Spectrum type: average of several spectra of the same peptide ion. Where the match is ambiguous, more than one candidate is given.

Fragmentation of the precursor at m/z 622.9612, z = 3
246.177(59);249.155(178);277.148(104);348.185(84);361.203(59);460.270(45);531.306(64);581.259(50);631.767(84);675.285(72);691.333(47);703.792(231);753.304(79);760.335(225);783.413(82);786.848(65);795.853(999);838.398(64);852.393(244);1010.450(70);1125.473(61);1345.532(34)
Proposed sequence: YLALGSHDGDFC[Carbamidomethyl]AVDVK (secure, 99%)
Modified residues: carbamidomethylation on C12
Matched intensity: 92%
Order taken from the database: G9-D10, V16-K17
Ion assignments:
246.18	y2
249.16	a2
277.15	b2
348.19	b3
361.20	y3
460.27	y4
531.31	y5
631.77	y11(2+)
675.29	y12(2+)
691.33	y6
703.79	y13(2+)
760.34	y14(2+)
786.85	y15-18(2+)
795.85	y15(2+)
838.40	y7
852.39	y16(2+)
1010.45	y9
1125.47	y10

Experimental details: This sample is of Zea mays origin. Fragmentation by CID.